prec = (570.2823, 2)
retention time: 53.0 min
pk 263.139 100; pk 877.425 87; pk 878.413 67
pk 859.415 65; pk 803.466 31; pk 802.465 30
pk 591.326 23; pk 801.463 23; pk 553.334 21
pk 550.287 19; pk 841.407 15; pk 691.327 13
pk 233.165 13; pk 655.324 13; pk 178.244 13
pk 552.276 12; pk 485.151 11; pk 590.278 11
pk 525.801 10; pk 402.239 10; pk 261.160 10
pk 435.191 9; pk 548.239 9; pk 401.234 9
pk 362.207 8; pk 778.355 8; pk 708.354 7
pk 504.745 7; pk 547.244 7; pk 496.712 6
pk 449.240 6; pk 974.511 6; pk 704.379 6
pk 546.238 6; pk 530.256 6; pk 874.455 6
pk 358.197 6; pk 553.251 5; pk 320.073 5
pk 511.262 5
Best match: SAATTSATSVPF (90%)
Theoretical neutral mass: 1138.5506 Da | Error: -0.5 ppm | Explained intensity: 45% | Cleavages seen: 5 of 11 | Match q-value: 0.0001 | Species: Homo sapiens | Measured neutral mass: 1138.550 Da | Stretches of unproven order: S1-T5, S6-A7, P11-F12
Assigned peaks:
- y2, 263.139
- y3, 362.207
- y4, 449.240
- y5, 550.287
- b7, 590.278
- b8, 691.327
- y7, 708.354
- b9, 778.355
- b10-H2O, 859.415
- b10, 877.425

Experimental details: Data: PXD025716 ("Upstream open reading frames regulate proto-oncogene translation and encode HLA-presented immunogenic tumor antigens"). The sample was taken from Homo sapiens. Recorded for this sample: material: CD34-enriched hematopoietic progenitor cells from mobilized blood; clinical group: benign (no hematological malignancy); extract: HLA class I peptides (W6/32 immunoaffinity); method: nano-LC-MS/MS, Orbitrap Fusion Lumos, CID, positive. Prep note: protease digestion skipped. Dissociation method: CID.